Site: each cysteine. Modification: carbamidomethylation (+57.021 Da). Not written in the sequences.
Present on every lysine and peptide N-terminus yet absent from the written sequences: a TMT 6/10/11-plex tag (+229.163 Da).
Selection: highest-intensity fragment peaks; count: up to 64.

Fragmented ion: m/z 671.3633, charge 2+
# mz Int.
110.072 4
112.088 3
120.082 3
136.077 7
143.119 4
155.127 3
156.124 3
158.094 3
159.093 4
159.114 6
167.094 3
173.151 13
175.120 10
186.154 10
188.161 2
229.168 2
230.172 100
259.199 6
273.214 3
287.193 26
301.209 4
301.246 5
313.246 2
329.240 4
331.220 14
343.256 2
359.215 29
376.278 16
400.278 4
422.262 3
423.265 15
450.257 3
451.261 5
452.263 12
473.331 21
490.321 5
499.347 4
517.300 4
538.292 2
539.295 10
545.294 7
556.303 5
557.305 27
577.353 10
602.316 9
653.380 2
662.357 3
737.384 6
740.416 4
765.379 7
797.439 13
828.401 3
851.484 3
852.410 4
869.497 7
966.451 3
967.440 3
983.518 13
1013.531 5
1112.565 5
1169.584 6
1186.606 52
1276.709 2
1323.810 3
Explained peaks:
376.278 → y1 +K
490.321 → y2 +N
577.353 → y3 +S
740.416 → y4 +Y
797.439 → y5 +G
983.518 → y6 +W
359.215 → b1 +E
545.294 → b2 +W
602.316 → b3 +G
765.379 → b4 +Y
852.410 → b5 +S
966.451 → b6 +N
331.220 → a1
517.300 → a2
737.384 → a4
662.357 → precursor-H2O^2+
136.077 → imm(Y)
159.093 → imm(W)
230.172 → cleaved tag
Interpretation: EWGYSNK
Confidence: 0.99
Mods: only the fixed ones
Matched intensity: 44%
Cleavages seen: 6 of 6
Neutral mass: 1340.712 Da
Specificity: one end was not made by the enzyme
Order not shown by the fragments: none

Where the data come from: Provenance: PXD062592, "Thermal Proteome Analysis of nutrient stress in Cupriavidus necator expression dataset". The sample originates from Cupriavidus necator H16. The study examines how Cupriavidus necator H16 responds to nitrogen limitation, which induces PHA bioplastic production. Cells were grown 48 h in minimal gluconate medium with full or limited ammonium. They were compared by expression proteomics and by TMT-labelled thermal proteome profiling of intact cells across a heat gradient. Sample details: strain: H16; material: cells. Proteins were proteolysed with trypsin. Which instrument? Q Exactive. Where isotope peaks gave a fragment's charge, it was converted to its singly charged m/z.